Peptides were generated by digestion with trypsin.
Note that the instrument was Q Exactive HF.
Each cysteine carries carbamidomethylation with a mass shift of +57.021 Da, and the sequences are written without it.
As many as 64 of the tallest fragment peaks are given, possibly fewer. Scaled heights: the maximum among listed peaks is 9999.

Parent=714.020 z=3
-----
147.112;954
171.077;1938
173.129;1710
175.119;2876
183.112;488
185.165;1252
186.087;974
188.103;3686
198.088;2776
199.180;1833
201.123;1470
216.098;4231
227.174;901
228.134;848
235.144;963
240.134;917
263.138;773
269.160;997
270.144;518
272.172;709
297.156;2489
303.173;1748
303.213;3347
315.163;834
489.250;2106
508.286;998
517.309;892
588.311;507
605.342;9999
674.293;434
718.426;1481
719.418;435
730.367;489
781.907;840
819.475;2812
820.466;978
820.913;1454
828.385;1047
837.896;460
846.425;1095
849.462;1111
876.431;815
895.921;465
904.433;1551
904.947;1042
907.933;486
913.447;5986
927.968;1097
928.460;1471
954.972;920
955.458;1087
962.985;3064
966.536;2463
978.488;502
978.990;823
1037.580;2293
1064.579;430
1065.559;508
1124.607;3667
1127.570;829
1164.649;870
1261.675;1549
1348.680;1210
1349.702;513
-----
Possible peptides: {"NTVGQYESHTGFTLPGLYR": "very high"}
Mods: none | Elemental formula: C96H142N26O30 | Calculated mass: 2139.0385 Da | Share of listed intensity explained: 62% | Residues the ladder does not order: N1-T2, G4-Q5, Y6-E7, T10-G11, G16-Y18
Peak annotations: 173.129 internal-TV-CO | 175.119 y1 | 183.112 internal-TV-H2O | 186.087 internal-GQ | 188.103 a2 | 198.088 b2-H2O | 201.123 internal-TV | 216.098 b2 | 297.156 b3-H2O | 303.173 y5^2 | 315.163 b3 | 508.286 y4 | 588.311 y5-NH3 | 605.342 y5 | 718.426 y6 | 730.367 y13-H2O^2 | 819.475 y7 | 820.913 y14^2 | 876.431 y15-NH3^2 | 904.433 y16-H2O^2 | 904.947 y16-NH3^2 | 913.447 y16^2 | 962.985 y17^2 | 966.536 y8 | 1124.607 y10 | 1261.675 y11 | 1348.680 y12